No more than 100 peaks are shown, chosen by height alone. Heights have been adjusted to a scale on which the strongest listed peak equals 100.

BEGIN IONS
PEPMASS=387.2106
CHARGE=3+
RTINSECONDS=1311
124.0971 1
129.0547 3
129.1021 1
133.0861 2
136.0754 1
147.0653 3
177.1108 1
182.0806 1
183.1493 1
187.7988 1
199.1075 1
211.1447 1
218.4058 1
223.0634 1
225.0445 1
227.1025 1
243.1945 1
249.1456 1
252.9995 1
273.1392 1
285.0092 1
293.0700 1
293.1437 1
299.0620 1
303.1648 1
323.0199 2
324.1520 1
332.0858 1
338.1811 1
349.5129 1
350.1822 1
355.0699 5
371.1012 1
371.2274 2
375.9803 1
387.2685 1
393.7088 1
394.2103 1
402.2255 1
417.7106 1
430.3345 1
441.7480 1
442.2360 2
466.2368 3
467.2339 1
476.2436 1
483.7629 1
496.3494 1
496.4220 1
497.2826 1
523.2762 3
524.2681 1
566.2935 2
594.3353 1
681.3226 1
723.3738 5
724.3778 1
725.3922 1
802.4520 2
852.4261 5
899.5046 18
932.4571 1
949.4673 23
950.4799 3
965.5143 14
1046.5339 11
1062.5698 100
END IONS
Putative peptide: LPPEEKQRY, probability 0.99
Modified residues: none | Formula: C52H82N14O16 | Explained intensity: 23% | Bond coverage: 8 of 8 | Protein: High mobility group protein 20A (HMG20A, Q9NP66) | Protein positions: 144-152 | Taxon: Homo sapiens | Neutral mass: 1158.610 Da | Residues whose order the peaks leave open: none
Ions assigned:
949.4673 → y7
1046.5339 → y8
852.4261 → y6
723.3738 → y5
466.2368 → y3
594.3353 → y4
338.1811 → y2
932.4571 → y7-NH3
136.0754 → immonium Y
349.5129 → y8+++
417.7106 → y6-H2O++
211.1447 → b2
324.1520 → PPE internal
183.1493 → a2
182.0806 → y1
724.3778 → y5 13C
Further peaks fit a co-eluting peptide: VPKRDVERY (3+), giving y4 566.2935, y5 681.3226, y7 965.5143, y8 1062.5698

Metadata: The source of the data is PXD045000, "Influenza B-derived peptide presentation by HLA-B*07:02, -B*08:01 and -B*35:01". Taxonomy: Homo sapiens. Experimental condition: strain: C1R.B*35:01; material: B-lymphoblastoid cells; genotype: transfected with HLA-B*35:01; treatment: uninfected; extract: HLA class I peptides immunopurified with W6/32 antibody; fraction: pool 7. There was no protease digestion in this experiment. Instrument of acquisition: Q Exactive.